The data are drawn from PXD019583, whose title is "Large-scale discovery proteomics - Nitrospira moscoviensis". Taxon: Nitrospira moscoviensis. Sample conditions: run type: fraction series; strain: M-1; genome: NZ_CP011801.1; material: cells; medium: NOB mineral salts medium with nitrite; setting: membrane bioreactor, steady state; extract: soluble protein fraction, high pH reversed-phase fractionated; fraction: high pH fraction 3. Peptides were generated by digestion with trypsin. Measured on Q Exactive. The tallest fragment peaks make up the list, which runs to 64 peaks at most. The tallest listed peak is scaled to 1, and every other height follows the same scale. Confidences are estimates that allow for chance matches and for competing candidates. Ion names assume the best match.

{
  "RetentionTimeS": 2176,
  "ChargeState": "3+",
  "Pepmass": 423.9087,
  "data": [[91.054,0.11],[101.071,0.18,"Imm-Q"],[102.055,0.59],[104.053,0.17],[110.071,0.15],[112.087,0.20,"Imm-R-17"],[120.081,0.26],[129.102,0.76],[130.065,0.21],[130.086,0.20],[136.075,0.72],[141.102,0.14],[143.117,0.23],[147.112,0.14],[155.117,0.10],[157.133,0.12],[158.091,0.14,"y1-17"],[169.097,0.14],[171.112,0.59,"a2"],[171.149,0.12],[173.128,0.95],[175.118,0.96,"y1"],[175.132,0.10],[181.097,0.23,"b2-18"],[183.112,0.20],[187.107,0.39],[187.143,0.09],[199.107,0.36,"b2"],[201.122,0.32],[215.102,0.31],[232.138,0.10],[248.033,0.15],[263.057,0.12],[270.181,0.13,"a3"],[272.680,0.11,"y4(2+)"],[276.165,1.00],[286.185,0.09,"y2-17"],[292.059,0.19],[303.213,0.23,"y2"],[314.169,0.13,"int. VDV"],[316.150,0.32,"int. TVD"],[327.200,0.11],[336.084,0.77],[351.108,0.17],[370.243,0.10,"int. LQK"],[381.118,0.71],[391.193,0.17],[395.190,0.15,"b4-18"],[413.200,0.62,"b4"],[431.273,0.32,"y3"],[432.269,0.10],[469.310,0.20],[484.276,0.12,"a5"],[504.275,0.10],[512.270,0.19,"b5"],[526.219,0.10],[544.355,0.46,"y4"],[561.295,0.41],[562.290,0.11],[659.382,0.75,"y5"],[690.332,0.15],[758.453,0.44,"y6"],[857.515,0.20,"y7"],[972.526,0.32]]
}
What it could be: {"PTVDVVDLQKR": 0.99}
Elemental formula: C55H96N16O18; Theoretical neutral mass: 1268.7089 Da; Share of listed intensity explained: 38%; Cleavages seen: 8 of 10; Organism: Nitrospira moscoviensis; Measured neutral mass: 1268.704 Da; Order taken from the database: P1-T2, V3-D4
Another precursor seems to contribute: AKVVAIEGLDTR [z=3] - 276.165 is y2 | 391.193 is y3 | 469.310 is b5 | 504.275 is y4 | 561.295 is y5